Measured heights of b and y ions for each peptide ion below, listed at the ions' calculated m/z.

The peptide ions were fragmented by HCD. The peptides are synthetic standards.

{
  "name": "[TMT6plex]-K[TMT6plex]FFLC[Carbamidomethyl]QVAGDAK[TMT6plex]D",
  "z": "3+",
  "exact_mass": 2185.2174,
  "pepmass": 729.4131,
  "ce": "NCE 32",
  "mass": [294.218, 367.752, 441.286, 452.750, 491.303, 497.828, 562.340, 577.843, 587.428, 641.873, 691.407, 726.926, 734.388, 755.436, 805.425, 812.950, 848.468, 881.565, 904.494, 994.649, 1032.552, 1154.680, 1192.583, 1282.738, 1305.667],
  "RelativeIntensity": [4, 6, 23, 1, 10, 20, 35, 34, 4, 100, 61, 33, 46, 5, 59, 13, 3, 4, 15, 4, 4, 4, 4, 3, 2],
  "ion": ["b_1++", "b_2++", "b_3++", "y_7++", "y_2", "b_4++", "y_3", "b_5++", "b_1", "b_6++", "b_7++", "b_8++", "y_5", "b_9++", "y_6", "b_10++", "b_11++", "b_3", "y_7", "b_4", "y_8", "b_5", "y_9", "b_6", "y_10"]
}

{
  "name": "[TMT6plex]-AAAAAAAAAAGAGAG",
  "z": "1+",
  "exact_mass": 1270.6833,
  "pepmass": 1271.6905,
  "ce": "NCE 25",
  "mass": [301.207, 372.244, 403.194, 443.282, 474.231, 514.319, 545.268, 585.356, 656.393, 727.430, 798.467, 869.504, 940.541, 997.563, 1068.600, 1125.621, 1196.658],
  "RelativeIntensity": [3, 8, 2, 12, 2, 20, 2, 32, 47, 70, 83, 100, 92, 47, 67, 27, 46],
  "ion": ["b_1", "b_2", "y_6", "b_3", "y_7", "b_4", "y_8", "b_5", "b_6", "b_7", "b_8", "b_9", "b_10", "b_11", "b_12", "b_13", "b_14"]
}

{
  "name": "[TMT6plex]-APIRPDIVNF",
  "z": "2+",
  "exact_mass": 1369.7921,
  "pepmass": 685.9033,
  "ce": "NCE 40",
  "mass": [166.086, 280.129, 301.207, 398.260, 440.266, 496.808, 511.344, 603.364, 667.445, 704.361, 860.462, 879.525, 992.609, 1070.599, 1091.677],
  "RelativeIntensity": [6, 5, 35, 3, 100, 11, 10, 7, 1, 2, 1, 8, 2, 15, 1],
  "ion": ["y_1", "y_2", "b_1", "b_2", "b_6++", "b_7++", "b_3", "b_9++", "b_4", "y_6", "y_7", "b_6", "b_7", "y_9", "b_8"]
}

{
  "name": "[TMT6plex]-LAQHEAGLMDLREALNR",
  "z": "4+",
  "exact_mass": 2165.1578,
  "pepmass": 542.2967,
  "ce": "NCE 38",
  "mass": [175.119, 289.162, 340.208, 343.254, 379.717, 402.246, 404.729, 414.291, 436.259, 440.248, 468.759, 473.283, 493.773, 525.301, 542.350, 559.293, 602.326, 615.835, 644.346, 648.334, 679.409, 679.864, 744.385, 808.451, 812.915],
  "RelativeIntensity": [8, 1, 24, 5, 2, 1, 25, 14, 100, 10, 20, 4, 2, 4, 49, 3, 5, 2, 13, 7, 4, 33, 14, 1, 2],
  "ion": ["y_1", "y_2", "b_4++", "b_1", "y_6++", "y_3", "b_5++", "b_2", "y_7++", "b_6++", "b_7++", "y_4", "y_8++", "b_8++", "b_3", "y_9++", "y_5", "y_10++", "y_11++", "b_10++", "b_4", "y_12++", "y_13++", "b_5", "y_14++"]
}

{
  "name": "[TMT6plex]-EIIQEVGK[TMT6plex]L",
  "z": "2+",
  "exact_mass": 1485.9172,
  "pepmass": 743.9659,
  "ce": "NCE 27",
  "mass": [359.213, 472.297, 489.360, 546.381, 585.381, 645.450, 678.419, 713.440, 774.492, 842.482, 902.551, 941.551, 998.572, 1015.635, 1128.719],
  "RelativeIntensity": [61, 60, 10, 38, 51, 38, 100, 20, 20, 23, 22, 15, 3, 20, 12],
  "ion": ["b_1", "b_2", "y_2", "y_3", "b_3", "y_4", "b_8++", "b_4", "y_5", "b_5", "y_6", "b_6", "b_7", "y_7", "y_8"]
}

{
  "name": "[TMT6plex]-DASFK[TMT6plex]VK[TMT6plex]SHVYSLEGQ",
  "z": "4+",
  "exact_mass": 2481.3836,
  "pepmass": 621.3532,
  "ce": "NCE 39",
  "mass": [147.076, 204.098, 333.140, 345.197, 488.645, 503.266, 504.300, 517.655, 553.834, 563.341, 596.364, 650.719, 679.729, 717.424, 732.463, 760.438, 775.979, 779.445, 844.509, 894.043],
  "RelativeIntensity": [25, 17, 1, 9, 11, 1, 5, 29, 2, 100, 37, 30, 24, 4, 2, 5, 1, 5, 3, 1],
  "ion": ["y_1", "y_2", "y_3", "b_1", "b_7+++", "b_3", "b_5++", "b_8+++", "b_6++", "b_9+++", "b_10+++", "b_11+++", "b_12+++", "b_13+++", "b_7++", "b_14+++", "b_8++", "b_15+++", "b_9++", "b_10++"]
}

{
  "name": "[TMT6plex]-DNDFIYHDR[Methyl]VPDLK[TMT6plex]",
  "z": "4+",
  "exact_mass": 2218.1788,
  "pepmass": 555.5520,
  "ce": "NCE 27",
  "mass": [345.197, 351.223, 376.276, 408.242, 459.240, 462.596, 473.900, 485.816, 489.360, 500.291, 506.923, 543.329, 549.314, 567.775, 574.267, 577.616, 604.387, 611.859, 625.288, 693.391, 701.440, 721.335, 749.933, 759.881, 834.419, 997.483],
  "RelativeIntensity": [3, 11, 12, 28, 5, 30, 2, 8, 24, 10, 4, 42, 20, 6, 100, 15, 6, 93, 2, 92, 11, 75, 12, 3, 36, 8],
  "ion": ["b_1", "y_4++", "y_1", "y_8+++", "b_2", "y_9+++", "b_9+++", "y_6++", "y_2", "y_10+++", "b_10+++", "y_7++", "y_11+++", "b_7++", "b_3", "b_12+++", "y_3", "y_8++", "b_8++", "y_9++", "y_4", "b_4", "y_10++", "b_10++", "b_5", "b_6"]
}

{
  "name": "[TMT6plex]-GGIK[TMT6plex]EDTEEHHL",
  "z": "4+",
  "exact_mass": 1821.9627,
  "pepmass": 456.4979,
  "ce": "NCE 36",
  "mass": [132.102, 269.161, 287.192, 344.213, 383.180, 406.220, 407.781, 472.302, 505.215, 529.816, 535.262, 580.340, 644.861, 664.305, 683.844, 709.382, 765.353, 880.380],
  "RelativeIntensity": [4, 36, 3, 37, 3, 11, 100, 32, 2, 73, 8, 10, 7, 7, 2, 4, 4, 2],
  "ion": ["y_1", "y_2", "b_1", "b_2", "y_6++", "y_3", "b_4++", "b_5++", "y_8++", "b_6++", "y_4", "b_7++", "b_8++", "y_5", "y_9++", "b_9++", "y_6", "y_7"]
}

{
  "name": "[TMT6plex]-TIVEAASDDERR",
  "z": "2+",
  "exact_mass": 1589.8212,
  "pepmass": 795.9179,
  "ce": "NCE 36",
  "mass": [175.119, 331.218, 444.302, 460.263, 543.370, 575.290, 672.413, 708.862, 743.450, 814.487, 1016.546, 1131.573, 1260.616, 1416.717],
  "RelativeIntensity": [100, 36, 22, 19, 21, 14, 26, 32, 17, 14, 28, 20, 11, 19],
  "ion": ["y_1", "b_1", "b_2", "y_3", "b_3", "y_4", "b_4", "b_11++", "b_5", "b_6", "b_8", "b_9", "y_11", "b_11"]
}

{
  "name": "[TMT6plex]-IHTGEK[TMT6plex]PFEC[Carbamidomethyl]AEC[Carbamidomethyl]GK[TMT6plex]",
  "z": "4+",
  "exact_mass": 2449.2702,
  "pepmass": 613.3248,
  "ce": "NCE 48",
  "mass": [240.660, 291.184, 319.695, 343.254, 375.566, 376.276, 384.216, 407.917, 433.297, 480.313, 562.845, 581.361, 593.328, 638.382, 684.906, 722.370, 749.427, 767.425, 793.408],
  "RelativeIntensity": [24, 12, 13, 68, 25, 36, 16, 6, 100, 45, 44, 6, 59, 7, 5, 15, 7, 19, 4],
  "ion": ["b_2++", "b_3++", "b_4++", "b_1", "b_6+++", "y_1", "b_5++", "b_7+++", "y_2", "b_2", "b_6++", "b_3", "y_3", "b_4", "b_8++", "y_4", "b_9++", "b_5", "y_5"]
}

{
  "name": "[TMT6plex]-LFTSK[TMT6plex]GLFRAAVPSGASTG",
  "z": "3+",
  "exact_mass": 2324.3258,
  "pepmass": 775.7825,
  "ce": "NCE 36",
  "mass": [177.087, 264.119, 343.254, 490.323, 518.334, 546.845, 576.262, 591.370, 603.387, 676.921, 678.402, 754.971, 790.490, 826.008, 875.543, 918.512, 967.585, 992.047, 996.096, 1031.614, 1075.130, 1290.680],
  "RelativeIntensity": [77, 18, 48, 17, 15, 9, 50, 8, 14, 12, 8, 14, 17, 83, 100, 14, 14, 18, 64, 51, 29, 8],
  "ion": ["y_2", "y_3", "b_1", "b_2", "b_5++", "b_6++", "y_7", "b_3", "b_7++", "b_8++", "b_4", "b_9++", "b_10++", "b_11++", "b_12++", "y_17++", "b_14++", "y_18++", "b_15++", "b_16++", "b_17++", "y_14"]
}